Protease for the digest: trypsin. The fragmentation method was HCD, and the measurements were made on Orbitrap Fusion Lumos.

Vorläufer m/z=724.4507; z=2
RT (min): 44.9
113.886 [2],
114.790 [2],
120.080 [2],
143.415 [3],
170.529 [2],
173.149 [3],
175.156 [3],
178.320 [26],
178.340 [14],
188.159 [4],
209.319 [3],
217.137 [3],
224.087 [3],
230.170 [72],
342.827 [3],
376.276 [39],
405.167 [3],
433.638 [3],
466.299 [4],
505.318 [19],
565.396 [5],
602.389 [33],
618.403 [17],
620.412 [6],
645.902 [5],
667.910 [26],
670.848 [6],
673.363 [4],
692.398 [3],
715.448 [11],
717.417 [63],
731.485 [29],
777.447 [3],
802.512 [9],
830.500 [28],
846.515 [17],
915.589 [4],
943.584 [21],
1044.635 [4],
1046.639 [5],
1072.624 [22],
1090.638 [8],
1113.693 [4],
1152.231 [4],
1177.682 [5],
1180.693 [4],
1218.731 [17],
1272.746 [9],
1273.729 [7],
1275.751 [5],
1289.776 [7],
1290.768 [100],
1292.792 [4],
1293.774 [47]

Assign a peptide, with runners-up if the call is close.
IMK(tmt)DILEK(tmt)
Posterior probability: 0.99

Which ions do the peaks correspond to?
376.276 -> y1 | 505.318 -> y2 | 618.403 -> y3 | 731.485 -> y4 | 846.515 -> y5 | 667.910 -> y7++ | 602.389 -> b3 | 717.417 -> b4 | 830.500 -> b5 | 943.584 -> b6 | 1072.624 -> b7 | 217.137 -> a2 | 915.589 -> a6 | 1044.635 -> a7 | 715.448 -> p-H2O++ | 230.170 -> cleaved tag

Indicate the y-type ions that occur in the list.
y1, y2, y3, y4, y5 and y7.